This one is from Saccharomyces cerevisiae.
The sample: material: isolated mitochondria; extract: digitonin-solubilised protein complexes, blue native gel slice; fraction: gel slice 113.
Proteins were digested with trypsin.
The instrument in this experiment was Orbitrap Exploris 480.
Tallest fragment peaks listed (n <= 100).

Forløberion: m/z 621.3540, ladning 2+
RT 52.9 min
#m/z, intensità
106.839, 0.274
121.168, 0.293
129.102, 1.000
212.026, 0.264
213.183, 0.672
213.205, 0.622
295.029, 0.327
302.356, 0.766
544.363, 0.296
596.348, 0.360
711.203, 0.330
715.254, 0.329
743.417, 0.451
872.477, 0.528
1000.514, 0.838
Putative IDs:
- KLQEFPQPVR [very likely, 90%]
Modified residues: none
Formula: C57H92N16O15
Theoretical neutral mass: 1240.6928 Da
Precursor error: +0.5 ppm
Cleavages seen: 4 of 9
Source protein: Ferrochelatase, mitochondrial (HEM15, P16622)
Position in protein: 216-225
Species: Saccharomyces cerevisiae
Precursor neutral mass: 1240.693 Da
Assignments:
y5	596.348
y7	872.477
y8	1000.514
b6	743.417